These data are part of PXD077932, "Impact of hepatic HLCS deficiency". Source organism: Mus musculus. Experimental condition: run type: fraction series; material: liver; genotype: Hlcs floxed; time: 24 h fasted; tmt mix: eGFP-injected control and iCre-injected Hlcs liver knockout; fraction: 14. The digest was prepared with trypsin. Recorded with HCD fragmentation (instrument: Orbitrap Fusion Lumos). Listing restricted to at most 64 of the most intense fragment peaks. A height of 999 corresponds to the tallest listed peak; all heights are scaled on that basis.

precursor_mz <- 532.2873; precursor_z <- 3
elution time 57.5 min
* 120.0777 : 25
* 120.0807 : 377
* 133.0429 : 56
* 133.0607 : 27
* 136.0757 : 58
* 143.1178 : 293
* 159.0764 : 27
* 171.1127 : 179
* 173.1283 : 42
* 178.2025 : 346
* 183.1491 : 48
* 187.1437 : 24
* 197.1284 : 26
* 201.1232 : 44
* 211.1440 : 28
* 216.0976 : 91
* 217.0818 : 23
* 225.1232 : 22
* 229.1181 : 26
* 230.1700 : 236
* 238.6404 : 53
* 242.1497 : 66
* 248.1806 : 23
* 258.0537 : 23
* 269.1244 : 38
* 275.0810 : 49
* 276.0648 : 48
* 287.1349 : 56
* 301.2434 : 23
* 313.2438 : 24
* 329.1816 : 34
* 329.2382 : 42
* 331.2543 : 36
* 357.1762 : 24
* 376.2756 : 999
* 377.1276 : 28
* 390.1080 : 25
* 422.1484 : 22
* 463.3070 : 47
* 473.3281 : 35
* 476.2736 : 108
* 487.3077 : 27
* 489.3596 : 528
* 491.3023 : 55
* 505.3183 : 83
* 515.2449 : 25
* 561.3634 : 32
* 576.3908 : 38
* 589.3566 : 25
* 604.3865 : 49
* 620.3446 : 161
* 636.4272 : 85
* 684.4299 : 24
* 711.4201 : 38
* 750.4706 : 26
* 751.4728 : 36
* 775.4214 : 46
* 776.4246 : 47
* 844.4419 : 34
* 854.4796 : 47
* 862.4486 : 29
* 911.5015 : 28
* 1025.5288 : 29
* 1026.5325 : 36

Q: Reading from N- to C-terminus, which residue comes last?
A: Lysine, K.

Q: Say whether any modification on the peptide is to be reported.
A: Yes, this peptide carries carbamidomethylation on C8 and a TMT 6/10/11-plex tag on K12.

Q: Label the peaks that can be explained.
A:
376.28  y1
489.36  y2
636.43  y3
750.47  y4
1025.53  y6
171.11  b2
242.15  b3
329.18  b4
143.12  a2
159.08  internal AS
201.12  internal LD-CO
216.10  internal SQ
229.12  internal LD
269.12  internal ASQ-H2O
275.08  internal C(+57.02)N
276.06  internal DC(+57.02)
287.13  internal ASQ
357.18  internal QLD
390.11  internal DC(+57.02)N
422.15  internal C(+57.02)NF
120.08  immonium F
133.04  immonium C(cam)
230.17  whole tag
1026.53  y6+i

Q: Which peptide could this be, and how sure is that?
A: AVASQLDC(+57.02)NFLK(+229.16)
Posterior probability: 99%
Other contenders: none close

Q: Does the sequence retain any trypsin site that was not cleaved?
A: None present.

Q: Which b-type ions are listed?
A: b2, b3 and b4.